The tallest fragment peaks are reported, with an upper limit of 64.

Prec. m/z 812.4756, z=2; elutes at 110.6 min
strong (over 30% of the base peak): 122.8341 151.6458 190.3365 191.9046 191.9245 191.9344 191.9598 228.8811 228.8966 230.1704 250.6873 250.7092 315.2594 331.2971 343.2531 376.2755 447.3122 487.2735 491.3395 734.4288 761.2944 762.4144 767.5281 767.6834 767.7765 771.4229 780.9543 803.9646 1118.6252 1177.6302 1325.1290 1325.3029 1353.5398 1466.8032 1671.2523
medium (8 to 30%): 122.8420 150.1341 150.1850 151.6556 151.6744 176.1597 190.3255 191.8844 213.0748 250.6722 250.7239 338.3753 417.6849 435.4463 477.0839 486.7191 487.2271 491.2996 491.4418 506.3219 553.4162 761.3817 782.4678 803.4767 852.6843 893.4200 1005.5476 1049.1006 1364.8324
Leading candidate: (tmt)-LYIDSQLDAK(tmt) (near certain, 99%)
Formula: C68[13C]8H124N14[15N]2O22; Share of listed intensity explained: 22%; Backbone bonds with an ion: 7 of 9; Measured neutral mass: 1622.937 Da
Interpreted peaks: 230.1704 = intact tag; 315.2594 = a1; 343.2531 = b1; 376.2755 = y1; 447.3122 = y2; 506.3219 = b2; 734.4288 = b4; 803.4767 = y5; 803.9646 = precursor-NH3++; 1005.5476 = y7; 1118.6252 = y8; 1177.6302 = b8

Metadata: Organism: Lacticaseibacillus rhamnosus. Conditions of this sample: strain: BS-Pro-8 (KCTC 15876BP); material: bacterial vesicles (extracellular vesicles and cell-derived vesicles, pooled); method: TMT 6-plex, nano-LC C18, Orbitrap Exploris 480; tmt channels: extracellular vesicles and cell-derived vesicles. The proteins had been digested by trypsin. Method used for fragmentation: HCD.